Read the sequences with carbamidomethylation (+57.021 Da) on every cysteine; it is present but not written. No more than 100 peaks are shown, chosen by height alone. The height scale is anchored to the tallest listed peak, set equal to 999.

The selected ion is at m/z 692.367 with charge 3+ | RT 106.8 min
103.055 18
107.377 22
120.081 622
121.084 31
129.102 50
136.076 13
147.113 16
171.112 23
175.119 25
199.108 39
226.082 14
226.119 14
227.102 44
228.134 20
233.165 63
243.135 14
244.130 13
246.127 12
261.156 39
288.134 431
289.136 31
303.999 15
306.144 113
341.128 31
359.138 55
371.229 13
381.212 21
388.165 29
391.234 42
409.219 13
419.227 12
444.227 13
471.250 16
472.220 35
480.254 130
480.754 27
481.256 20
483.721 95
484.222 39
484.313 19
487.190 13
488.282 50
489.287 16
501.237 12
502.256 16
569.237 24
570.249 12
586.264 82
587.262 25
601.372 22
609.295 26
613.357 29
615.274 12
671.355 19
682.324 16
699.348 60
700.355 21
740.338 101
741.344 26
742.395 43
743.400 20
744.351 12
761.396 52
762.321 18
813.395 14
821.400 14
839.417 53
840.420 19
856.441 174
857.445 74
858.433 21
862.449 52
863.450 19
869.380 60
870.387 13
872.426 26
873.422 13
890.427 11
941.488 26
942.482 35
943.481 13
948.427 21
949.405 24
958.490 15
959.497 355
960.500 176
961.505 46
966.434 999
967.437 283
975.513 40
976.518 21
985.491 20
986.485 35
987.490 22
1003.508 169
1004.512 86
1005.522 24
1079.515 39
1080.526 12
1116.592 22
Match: KIELEENFIPTCININK
Certainty: high
Calculated monoisotopic mass: 2074.0769 Da | Intensity explained: 51% | Cleavages seen: 13 of 16 | Source protein: Type VI secretion protein, VC_A0114 family (HCBAA847_1601, A0AAI8QGN0) | Location: 202-218 | Species: Helicobacter cinaedi | Order not shown by the fragments: K1-E3, N14-I15
Ion assignments: 120.081 -> F immonium; 121.084 -> F immonium 13C; 129.102 -> y1-H2O; 147.113 -> y1; 171.112 -> PT-CO internal; 199.108 -> PT internal; 228.134 -> IN internal; 243.135 -> IE internal; 244.130 -> y2-NH3; 261.156 -> y2; 341.128 -> PTC-H2O internal; 359.138 -> PTC internal; 371.229 -> b3; 388.165 -> CIN internal; 472.220 -> IPTC internal; 480.254 -> y8^2+; 480.754 -> y8^2+ 13C; 481.256 -> y8^2+ 13C2; 484.313 -> b4; 488.282 -> y4; 489.287 -> y4 13C; 502.256 -> b8^2+; 586.264 -> PTCIN internal; 587.262 -> PTCIN internal 13C; 601.372 -> y5; 613.357 -> b5; 699.348 -> PTCINI internal; 700.355 -> PTCINI internal 13C; 742.395 -> b6; 743.400 -> b6 13C; 761.396 -> y6; 839.417 -> b7-NH3; 840.420 -> b7-NH3 13C; 856.441 -> b7; 857.445 -> b7 13C; 862.449 -> y7; 863.450 -> y7 13C; 941.488 -> y8-H2O; 959.497 -> y8; 960.500 -> y8 13C; 961.505 -> y8 13C2; 975.513 -> a8; 976.518 -> a8 13C; 985.491 -> b8-H2O; 986.485 -> b8-NH3; 987.490 -> b8-NH3 13C; 1003.508 -> b8; 1004.512 -> b8 13C; 1005.522 -> b8 13C2; 1116.592 -> b9

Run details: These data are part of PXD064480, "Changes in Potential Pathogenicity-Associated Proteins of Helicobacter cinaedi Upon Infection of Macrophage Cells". Sample organism: Helicobacter cinaedi CCUG 18818 = ATCC BAA-847. Recorded for this sample: strain: ATCC BAA-847. Proteins were digested with trypsin. Run on Q Exactive HF.